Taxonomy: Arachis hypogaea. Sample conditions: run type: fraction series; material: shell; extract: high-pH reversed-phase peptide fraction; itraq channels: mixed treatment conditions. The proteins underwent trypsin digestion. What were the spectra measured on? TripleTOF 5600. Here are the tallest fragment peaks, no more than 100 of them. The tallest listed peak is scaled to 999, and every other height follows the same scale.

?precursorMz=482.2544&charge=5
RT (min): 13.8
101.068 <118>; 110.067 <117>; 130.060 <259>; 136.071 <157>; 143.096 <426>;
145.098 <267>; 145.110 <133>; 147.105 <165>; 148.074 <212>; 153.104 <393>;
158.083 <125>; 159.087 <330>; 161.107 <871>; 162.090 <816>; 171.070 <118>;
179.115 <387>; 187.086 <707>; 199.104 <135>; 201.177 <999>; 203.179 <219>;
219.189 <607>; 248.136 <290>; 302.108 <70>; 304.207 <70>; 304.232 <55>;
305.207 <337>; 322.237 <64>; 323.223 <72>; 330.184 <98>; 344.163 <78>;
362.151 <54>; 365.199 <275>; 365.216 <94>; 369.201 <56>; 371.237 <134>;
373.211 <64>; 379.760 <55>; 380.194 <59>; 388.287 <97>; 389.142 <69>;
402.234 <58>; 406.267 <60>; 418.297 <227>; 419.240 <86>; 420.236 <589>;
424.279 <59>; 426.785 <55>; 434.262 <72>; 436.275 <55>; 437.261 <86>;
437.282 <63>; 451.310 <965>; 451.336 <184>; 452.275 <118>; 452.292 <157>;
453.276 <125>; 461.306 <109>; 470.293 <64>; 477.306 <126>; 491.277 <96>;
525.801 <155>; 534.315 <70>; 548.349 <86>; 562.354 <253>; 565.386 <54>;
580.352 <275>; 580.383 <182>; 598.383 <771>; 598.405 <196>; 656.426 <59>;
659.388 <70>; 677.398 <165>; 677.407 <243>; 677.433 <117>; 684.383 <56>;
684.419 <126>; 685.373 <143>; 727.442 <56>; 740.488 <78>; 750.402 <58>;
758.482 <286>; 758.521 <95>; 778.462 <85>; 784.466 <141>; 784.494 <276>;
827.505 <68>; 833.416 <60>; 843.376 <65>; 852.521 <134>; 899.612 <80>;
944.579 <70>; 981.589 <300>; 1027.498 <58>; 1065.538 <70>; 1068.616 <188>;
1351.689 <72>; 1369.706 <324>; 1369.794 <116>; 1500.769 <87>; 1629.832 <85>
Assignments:
| m/z | ion |
|---|---|
| 451.31 | y1 |
| 580.35 | y2 |
| 677.41 | y3 |
| 778.46 | y4 |
| 420.24 | b1 |
| 981.59 | b3 |
| 1068.62 | b4 |
| 1369.71 | b6 |
| 685.37 | b6 2+ |
| 1500.77 | b7 |
| 1629.83 | b8 |
| 562.35 | y2-H2O |
| 525.80 | b4-H2O 2+ |
| 1351.69 | b6-H2O |
Likeliest peptide: [iTRAQ8plex]-DK[iTRAQ8plex]ESWDMETPEK[iTRAQ8plex] - 99%
Mass error: -6.2 ppm | Explained intensity: 20% | Precursor neutral mass: 2406.236 Da | Order not fixed by the main ion series: K2-E3, W5-D6